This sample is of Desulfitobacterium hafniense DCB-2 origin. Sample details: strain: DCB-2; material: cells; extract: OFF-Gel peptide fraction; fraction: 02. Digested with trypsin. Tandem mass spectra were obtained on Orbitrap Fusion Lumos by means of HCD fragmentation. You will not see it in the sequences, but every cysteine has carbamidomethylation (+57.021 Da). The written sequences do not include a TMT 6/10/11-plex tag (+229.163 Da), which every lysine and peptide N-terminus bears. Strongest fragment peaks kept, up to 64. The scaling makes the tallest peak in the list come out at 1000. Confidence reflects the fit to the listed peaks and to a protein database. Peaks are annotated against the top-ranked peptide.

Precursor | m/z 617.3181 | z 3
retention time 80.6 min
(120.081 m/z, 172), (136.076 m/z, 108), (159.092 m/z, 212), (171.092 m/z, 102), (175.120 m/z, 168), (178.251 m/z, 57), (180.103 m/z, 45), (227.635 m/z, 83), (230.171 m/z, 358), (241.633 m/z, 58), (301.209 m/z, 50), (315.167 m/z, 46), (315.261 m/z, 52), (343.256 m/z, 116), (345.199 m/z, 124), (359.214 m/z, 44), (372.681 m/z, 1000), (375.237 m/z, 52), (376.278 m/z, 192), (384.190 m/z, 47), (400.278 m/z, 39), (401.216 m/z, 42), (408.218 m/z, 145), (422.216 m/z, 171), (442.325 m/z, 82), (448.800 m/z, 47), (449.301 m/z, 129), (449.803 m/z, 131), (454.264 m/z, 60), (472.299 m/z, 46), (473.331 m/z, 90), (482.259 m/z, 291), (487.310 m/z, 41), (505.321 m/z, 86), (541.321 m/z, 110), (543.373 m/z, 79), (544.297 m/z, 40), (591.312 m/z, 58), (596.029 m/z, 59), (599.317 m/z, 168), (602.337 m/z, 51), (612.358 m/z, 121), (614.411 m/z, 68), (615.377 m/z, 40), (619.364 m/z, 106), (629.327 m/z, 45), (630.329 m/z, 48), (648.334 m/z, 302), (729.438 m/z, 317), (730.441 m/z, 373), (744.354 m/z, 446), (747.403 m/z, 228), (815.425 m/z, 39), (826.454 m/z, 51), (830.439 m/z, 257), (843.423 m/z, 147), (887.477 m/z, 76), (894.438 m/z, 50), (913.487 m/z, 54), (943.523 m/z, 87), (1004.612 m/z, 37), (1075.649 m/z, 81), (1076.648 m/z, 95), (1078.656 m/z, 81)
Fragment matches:
| m/z | ion |
|---|---|
| 120.081 | imm(F) |
| 175.120 | y1 |
| 230.171 | cleaved tag |
| 241.633 | b2^2 |
| 315.167 | b3^2 |
| 345.199 | b1 |
| 372.681 | b4^2 |
| 375.237 | y3 |
| 422.216 | b5^2 |
| 454.264 | a2 |
| 482.259 | b2 |
| 591.312 | y5 |
| 629.327 | b3 |
| 648.334 | y6 |
| 744.354 | b4 |
| 747.403 | y7 |
| 815.425 | a5 |
| 830.439 | y8-CH4SO |
| 843.423 | b5 |
| 894.438 | y8 |
| 943.523 | y9-CH4SO |
Best hit: DHFDVIM(ox)VGSETVR
Assignment confidence: firm
Could also be: none close
Mods: oxidation on M7; Mass error: +4.4 ppm; Cleavages seen: 11 of 13; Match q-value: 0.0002; Source protein: Riboflavin biosynthesis protein RibD (Dhaf_2808, B8FXB3); Residues: 186-199; Organism: Desulfitobacterium hafniense